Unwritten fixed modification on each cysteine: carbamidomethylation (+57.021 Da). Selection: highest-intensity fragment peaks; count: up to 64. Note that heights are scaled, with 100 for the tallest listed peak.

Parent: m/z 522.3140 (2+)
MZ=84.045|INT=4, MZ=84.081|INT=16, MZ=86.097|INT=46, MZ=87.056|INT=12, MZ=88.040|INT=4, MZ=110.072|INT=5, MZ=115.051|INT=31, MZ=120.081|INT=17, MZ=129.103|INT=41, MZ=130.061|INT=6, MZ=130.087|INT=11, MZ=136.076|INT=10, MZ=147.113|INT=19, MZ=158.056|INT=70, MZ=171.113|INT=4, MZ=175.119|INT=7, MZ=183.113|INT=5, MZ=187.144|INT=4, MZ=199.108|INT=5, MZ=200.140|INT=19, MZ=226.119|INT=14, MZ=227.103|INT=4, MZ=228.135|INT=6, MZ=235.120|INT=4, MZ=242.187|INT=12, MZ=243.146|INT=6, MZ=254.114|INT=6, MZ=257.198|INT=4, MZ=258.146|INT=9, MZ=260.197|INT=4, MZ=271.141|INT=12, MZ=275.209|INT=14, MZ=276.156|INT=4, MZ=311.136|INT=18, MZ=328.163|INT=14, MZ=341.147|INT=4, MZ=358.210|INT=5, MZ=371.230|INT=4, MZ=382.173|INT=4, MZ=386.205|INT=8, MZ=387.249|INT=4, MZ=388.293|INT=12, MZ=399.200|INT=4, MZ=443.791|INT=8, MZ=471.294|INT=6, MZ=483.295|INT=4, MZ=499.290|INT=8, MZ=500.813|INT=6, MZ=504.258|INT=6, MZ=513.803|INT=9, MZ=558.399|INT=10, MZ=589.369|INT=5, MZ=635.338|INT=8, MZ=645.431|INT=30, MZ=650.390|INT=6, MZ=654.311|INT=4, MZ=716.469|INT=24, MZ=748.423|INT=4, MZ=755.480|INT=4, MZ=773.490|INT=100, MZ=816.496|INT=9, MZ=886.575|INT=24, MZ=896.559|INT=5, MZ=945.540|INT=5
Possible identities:
- [+42.0106]-N[+0.9840]LGASGILKK	0.70
- [+42.0106]-NLGASGILKK at M+1	0.15
The 1 Da shift has two readings: isotope or deamidation.
Neutral mass: 1042.613 Da
Peak labels (best match):
  84.081 immonium K-NH3
  86.097 immonium L/I
  129.103 y1-H2O
  130.087 y1-NH3
  147.113 y1
  171.113 int. LG
  242.187 int. LK
  257.198 y2-H2O
  258.146 int. SGI
  275.209 y2
  371.230 int. SGIL
  387.249 y8^2
  388.293 y3
  443.791 y9^2
  558.399 y5
  645.431 y6
  716.469 y7
  755.480 y8-H2O
  773.490 y8
  886.575 y9

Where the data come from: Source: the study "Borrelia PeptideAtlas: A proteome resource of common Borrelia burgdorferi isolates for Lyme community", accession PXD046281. Organism(s): Borreliella burgdorferi. Sample details: run type: fraction series; strain: B31-5A4; extract: total proteome, high pH reversed-phase fractionation; fraction: fraction 1.